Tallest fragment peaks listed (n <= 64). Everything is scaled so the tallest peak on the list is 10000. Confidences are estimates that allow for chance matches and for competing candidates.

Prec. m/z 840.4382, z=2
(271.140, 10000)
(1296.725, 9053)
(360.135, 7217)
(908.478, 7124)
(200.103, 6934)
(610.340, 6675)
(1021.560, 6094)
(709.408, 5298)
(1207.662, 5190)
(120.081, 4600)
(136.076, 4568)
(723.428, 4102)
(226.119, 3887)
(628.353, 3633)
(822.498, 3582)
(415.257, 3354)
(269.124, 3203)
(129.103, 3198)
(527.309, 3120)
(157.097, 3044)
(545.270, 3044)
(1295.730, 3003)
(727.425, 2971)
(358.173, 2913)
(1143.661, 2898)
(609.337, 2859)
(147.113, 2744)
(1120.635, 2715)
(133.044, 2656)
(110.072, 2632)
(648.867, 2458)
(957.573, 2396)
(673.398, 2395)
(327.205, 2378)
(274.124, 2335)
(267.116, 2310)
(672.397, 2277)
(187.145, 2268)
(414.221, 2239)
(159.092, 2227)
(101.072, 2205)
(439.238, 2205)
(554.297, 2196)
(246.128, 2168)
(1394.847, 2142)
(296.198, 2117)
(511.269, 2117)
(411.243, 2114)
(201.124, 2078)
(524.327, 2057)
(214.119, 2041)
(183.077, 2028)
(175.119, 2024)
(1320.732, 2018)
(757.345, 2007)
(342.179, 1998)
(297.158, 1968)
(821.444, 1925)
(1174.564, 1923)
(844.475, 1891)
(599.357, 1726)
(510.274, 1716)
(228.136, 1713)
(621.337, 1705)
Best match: AQC[Carbamidomethyl]LSVISTVM[Oxidation]EVVK
ID confidence: 99%
Mods: carbamidomethylation on C3 and oxidation on M11; Molecular formula: C71H126N18O24S2; Calculated mass: 1678.8634 Da; Bond coverage: 8 of 14; Precursor neutral mass: 1678.862 Da
Interpreted peaks: {"360.135": "b3", "908.478": "y8", "200.103": "b2", "1021.560": "y9", "1207.662": "y11", "129.103": "y1-H2O", "1143.661": "y11-CH4SO", "147.113": "y1", "1120.635": "y10", "133.044": "immonium C(cam)", "101.072": "immonium Q", "183.077": "b2-NH3", "821.444": "y7", "844.475": "y8-CH4SO"}

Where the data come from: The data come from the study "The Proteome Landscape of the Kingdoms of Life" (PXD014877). Experimental condition: organism: Gallus gallus; fraction: high-pH fraction 7. Digestion enzyme: trypsin. The instrument in this experiment was Q Exactive; ions were fragmented by HCD.